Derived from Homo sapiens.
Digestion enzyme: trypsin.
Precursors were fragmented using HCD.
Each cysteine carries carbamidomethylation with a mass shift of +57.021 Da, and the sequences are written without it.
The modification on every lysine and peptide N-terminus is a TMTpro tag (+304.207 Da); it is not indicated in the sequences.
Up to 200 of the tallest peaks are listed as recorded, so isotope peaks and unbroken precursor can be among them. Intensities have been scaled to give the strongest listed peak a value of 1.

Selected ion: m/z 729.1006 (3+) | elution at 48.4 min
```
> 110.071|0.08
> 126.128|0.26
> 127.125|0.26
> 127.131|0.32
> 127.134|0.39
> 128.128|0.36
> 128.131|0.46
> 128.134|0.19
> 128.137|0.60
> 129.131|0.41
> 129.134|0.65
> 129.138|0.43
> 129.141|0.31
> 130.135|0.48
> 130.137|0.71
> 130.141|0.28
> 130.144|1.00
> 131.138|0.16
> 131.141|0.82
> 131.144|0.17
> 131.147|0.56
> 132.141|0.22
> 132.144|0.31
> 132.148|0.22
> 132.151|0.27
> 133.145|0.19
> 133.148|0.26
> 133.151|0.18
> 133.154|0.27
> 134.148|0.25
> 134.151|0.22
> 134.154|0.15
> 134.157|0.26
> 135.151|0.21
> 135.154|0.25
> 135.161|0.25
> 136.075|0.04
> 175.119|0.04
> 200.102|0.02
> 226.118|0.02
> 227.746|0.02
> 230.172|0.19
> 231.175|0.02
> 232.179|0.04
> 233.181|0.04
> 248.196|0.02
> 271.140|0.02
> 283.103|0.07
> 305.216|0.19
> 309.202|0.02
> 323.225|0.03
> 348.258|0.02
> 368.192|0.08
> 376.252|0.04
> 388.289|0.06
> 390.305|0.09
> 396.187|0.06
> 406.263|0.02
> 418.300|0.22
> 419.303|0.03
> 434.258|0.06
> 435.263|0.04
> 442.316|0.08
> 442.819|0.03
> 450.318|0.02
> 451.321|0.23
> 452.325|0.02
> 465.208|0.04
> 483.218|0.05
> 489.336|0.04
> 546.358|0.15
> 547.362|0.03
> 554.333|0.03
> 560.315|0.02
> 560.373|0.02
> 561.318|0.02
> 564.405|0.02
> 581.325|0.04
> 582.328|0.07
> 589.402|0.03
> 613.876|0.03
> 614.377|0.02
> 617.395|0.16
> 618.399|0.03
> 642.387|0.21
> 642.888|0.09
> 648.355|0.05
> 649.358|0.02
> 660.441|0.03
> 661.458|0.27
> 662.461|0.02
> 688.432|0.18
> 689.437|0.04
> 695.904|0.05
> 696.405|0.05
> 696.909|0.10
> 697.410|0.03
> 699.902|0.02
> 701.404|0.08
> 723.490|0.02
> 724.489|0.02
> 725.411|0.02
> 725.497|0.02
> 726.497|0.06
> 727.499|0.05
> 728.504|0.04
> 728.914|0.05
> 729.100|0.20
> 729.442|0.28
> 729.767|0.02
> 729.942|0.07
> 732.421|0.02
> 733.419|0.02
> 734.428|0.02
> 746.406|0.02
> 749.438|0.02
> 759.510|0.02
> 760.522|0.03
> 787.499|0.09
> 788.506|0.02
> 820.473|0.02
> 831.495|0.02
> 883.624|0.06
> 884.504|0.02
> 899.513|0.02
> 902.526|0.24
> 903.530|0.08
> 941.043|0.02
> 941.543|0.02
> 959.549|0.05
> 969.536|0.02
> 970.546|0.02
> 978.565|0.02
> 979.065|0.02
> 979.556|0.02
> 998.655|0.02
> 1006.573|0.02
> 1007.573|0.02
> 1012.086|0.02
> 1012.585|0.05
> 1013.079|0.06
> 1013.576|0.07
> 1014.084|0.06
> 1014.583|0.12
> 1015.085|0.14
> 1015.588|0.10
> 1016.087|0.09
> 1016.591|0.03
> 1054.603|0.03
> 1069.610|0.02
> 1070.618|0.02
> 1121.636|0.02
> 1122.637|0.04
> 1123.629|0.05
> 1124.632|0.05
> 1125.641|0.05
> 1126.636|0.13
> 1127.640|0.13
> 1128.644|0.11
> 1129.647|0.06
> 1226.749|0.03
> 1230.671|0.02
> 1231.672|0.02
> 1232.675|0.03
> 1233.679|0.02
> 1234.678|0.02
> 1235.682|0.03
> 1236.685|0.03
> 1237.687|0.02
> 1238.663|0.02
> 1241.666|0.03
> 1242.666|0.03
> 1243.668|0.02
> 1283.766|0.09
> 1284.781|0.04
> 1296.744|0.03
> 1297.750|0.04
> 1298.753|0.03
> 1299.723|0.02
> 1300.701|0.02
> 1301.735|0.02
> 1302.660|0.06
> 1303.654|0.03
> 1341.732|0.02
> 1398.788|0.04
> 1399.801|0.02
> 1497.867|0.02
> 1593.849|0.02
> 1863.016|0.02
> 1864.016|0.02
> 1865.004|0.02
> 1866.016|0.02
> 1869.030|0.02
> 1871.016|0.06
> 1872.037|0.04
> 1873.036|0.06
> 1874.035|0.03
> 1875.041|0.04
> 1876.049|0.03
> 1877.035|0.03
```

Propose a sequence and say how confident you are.
LQAAVDGPMDKK (confidence 99%)

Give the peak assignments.
tag reporter = 126.128; tag reporter = 127.125; tag reporter = 127.131; tag reporter = 127.134; tag reporter = 128.128; tag reporter = 128.131; tag reporter = 128.134; tag reporter = 128.137; tag reporter = 129.131; tag reporter = 129.134; tag reporter = 129.138; tag reporter = 129.141; tag reporter = 130.135; tag reporter = 130.137; tag reporter = 130.141; tag reporter = 130.144; tag reporter = 131.138; tag reporter = 131.141; tag reporter = 131.144; tag reporter = 131.147; tag reporter = 132.141; tag reporter = 132.144; tag reporter = 132.148; tag reporter = 132.151; tag reporter = 133.145; tag reporter = 133.148; tag reporter = 133.151; tag reporter = 133.154; tag reporter = 134.148; tag reporter = 134.151; tag reporter = 134.154; tag reporter = 134.157; tag reporter = 135.151; tag reporter = 135.154; tag reporter = 135.161; internal QAA = 271.140; intact tag = 305.216; a1+ = 390.305; b1+ = 418.300; b1+ isotope = 419.303; y2++ = 442.316; y2++ isotope = 442.819; y1+ = 451.321; y1+ isotope = 452.325; b2+ = 546.358; b2+ isotope = 547.362; a3+ = 589.402; y5++ = 613.876; y5++ isotope = 614.377; b3+ = 617.395; b3+ isotope = 618.399; y6++ = 642.387; y6++ isotope = 642.888; a4+ = 660.441; b4+ = 688.432; b4+ isotope = 689.437; y7++ = 699.902; precursor+++ = 729.100; precursor+++ isotope = 729.442; y8++ = 749.438; a5+ = 759.510; b5+ = 787.499; b5+ isotope = 788.506; y10++ = 820.473; y2+ = 883.624; y11++ = 884.504; b6+ = 902.526; b6+ isotope = 903.530; b7+ = 959.549; y3+ = 998.655; y5+ = 1226.749; y6+ = 1283.766; y6+ isotope = 1284.781; b10+ = 1302.660; b10+ isotope = 1303.654; y7+ = 1398.788; y7+ isotope = 1399.801; y8+ = 1497.867

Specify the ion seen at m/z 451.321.
m/z 451.321 = y1+; the last residue (K), charge 1+.

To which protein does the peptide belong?
B-cell receptor-associated protein 31 (BCAP31, P51572), residues 233 to 244.

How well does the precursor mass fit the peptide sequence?
Calculation gives m/z 729.0992, hence an error of +1.9 ppm.